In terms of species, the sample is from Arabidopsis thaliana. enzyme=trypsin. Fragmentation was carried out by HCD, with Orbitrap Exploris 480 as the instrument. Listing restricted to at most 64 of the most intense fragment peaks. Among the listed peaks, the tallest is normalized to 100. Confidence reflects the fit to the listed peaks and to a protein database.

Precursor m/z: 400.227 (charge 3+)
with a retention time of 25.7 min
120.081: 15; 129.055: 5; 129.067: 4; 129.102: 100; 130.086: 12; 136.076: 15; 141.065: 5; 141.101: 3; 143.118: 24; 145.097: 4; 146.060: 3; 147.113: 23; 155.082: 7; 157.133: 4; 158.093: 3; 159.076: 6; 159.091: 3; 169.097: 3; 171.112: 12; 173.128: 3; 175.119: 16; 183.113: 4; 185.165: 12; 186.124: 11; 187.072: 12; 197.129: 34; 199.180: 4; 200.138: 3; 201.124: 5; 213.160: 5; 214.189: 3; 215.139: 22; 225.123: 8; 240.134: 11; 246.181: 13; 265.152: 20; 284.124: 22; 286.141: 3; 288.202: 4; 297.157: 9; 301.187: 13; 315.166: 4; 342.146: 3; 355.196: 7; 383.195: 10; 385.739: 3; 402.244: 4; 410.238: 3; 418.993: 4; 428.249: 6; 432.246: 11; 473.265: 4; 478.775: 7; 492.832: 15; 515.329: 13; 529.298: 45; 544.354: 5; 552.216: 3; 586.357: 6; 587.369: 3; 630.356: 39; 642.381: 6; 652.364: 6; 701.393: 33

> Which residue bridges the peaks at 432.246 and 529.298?
A difference of 97.052 is observed; it matches proline (P), residue mass 97.053.

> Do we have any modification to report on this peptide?
None to report.

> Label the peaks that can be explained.
y1+ +K = 147.113, y2+ +V = 246.181, y4+ +GE = 432.246, y5+ +P = 529.298, y5++ = 265.152, y6+ +I = 642.381, y7++ +K = 385.739, y9++ +GE = 478.775, y1-H2O+ = 129.102, y1-NH3+ = 130.086, b2-H2O+ = 225.123, b6-H2O+ = 652.364, a2+ = 215.139, internal PGE = 284.124, internal GEV = 286.141, internal GEK-H2O = 297.157, internal GEK = 315.166, internal PGEV = 383.195, internal LGEK = 428.249

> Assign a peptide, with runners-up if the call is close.
- ELGEKIPGEVK - 99%

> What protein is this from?
Heat shock 70 kDa protein 6, chloroplastic (HSP70-6, Q9STW6), residues 623 to 633 (other genes whose proteins hold it: 1).

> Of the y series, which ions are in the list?
y1, y2, y4, y5, y6, y7 and y9.

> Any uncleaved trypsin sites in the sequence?
1 skipped, after K5.